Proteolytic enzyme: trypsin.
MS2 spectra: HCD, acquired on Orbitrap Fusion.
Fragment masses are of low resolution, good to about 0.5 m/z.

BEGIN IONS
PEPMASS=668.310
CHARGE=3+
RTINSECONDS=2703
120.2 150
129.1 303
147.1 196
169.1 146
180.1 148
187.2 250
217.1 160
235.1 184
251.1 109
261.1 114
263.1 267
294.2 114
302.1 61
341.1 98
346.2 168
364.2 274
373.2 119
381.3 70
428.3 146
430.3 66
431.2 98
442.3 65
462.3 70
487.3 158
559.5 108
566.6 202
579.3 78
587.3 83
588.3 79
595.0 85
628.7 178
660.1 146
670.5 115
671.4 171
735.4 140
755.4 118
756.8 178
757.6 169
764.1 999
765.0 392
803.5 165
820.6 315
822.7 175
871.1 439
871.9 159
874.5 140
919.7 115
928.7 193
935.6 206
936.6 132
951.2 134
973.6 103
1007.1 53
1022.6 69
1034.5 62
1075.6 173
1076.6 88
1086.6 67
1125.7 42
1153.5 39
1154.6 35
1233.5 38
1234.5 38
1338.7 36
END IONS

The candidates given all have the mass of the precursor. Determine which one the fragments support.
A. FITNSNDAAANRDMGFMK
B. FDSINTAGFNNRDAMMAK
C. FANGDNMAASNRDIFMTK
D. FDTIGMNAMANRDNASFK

D. Counting the matched b and y ions gives 7 for A, 6 for B, 2 for C and 16 for D.

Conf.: almost certain, 99%
Peaks accounted for: 764.1 is y14^2; 871.1 is y16^2; 820.6 is y15^2; 129.1 is y1-H2O; 364.2 is b3; 263.1 is b2; 147.1 is y1; 928.7 is y17^2 or b17^2; 235.1 is a2; 346.2 is b3-H2O; 120.2 is immonium F; 735.4 is y13^2; 294.2 is y2; 341.1 is y6^2; 381.3 is y3; 1022.6 is y9; 1034.5 is b10-H2O; 1153.5 is y10; 1338.7 is y12; 1154.6 is y10 isotope